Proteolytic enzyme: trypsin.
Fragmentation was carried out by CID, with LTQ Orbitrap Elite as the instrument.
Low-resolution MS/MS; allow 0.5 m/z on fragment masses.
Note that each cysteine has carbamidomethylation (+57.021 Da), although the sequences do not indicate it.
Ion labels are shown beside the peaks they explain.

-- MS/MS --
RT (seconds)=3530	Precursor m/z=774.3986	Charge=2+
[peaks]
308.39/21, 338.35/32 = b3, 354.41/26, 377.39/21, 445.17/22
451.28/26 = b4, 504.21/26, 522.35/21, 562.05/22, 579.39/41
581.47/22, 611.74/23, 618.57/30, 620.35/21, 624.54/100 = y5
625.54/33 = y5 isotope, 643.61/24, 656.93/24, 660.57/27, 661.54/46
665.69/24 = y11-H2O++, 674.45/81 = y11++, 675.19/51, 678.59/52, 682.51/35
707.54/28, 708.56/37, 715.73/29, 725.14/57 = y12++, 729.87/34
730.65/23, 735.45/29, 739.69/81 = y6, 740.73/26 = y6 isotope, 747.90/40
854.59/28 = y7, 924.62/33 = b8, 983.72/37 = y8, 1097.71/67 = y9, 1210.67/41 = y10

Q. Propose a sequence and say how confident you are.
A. VTHLNEDDKAHLR, probability 99%

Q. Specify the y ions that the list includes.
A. y5, y6, y7, y8, y9, y10, y11 and y12.

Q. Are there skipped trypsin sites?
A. After K9; 1 in total.

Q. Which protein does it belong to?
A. Protein timeless (tim, P49021), residues 703 to 715.